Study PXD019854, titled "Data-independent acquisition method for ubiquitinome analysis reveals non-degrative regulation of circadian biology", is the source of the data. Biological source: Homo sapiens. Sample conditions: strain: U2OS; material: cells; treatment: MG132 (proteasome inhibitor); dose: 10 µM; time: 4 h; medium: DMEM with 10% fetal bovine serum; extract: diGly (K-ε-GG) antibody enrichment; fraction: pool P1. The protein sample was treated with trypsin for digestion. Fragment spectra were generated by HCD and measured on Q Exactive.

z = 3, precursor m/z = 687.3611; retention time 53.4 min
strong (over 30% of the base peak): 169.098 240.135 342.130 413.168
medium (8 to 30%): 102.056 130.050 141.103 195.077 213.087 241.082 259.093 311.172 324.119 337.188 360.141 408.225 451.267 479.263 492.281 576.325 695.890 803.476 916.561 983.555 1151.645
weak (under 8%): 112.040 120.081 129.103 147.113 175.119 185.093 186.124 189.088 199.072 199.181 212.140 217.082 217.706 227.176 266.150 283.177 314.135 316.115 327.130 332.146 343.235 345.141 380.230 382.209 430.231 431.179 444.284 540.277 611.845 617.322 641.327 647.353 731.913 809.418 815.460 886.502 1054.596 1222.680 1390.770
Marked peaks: b3-18 = 342.130, int. APA = 240.135, int. AP = 169.098, b4-18 = 413.168, y10 = 1151.645, int. PAAPAA = 479.263, y8(2+) = 492.281, b2-18 = 241.082, int. PAAPA = 408.225, y8 = 983.555, int. AP-28 = 141.103, b3 = 360.141, int. APAA = 311.172, b1 = 130.050, b2 = 259.093, int. PAAP = 337.188, y13(2+) = 695.890, a1 = 102.056, y10(2+) = 576.325, y3 = 343.235, int. PAEK[GG]T = 641.327, y11(2+) = 611.845, y1 = 147.113, y6 = 815.460, y13 = 1390.770, y11 = 1222.680, a3 = 332.146, y4 = 444.284, y9 = 1054.596, b4 = 431.179, y7 = 886.502, y1-18 = 129.103, int. PAEK[GG] = 540.277, int. PAP = 266.150
Peptide call: [Acetyl]-SETAPAAPAAPAPAEK[GG]TPVK
Confidence: 0.99
Chemical formula: C90H146N24O31 | Precursor mass error: +1.4 ppm | Bond coverage: 14 of 19 | Residues whose order the peaks leave open: P5-A7, P8-A9, E15-K16, P18-V19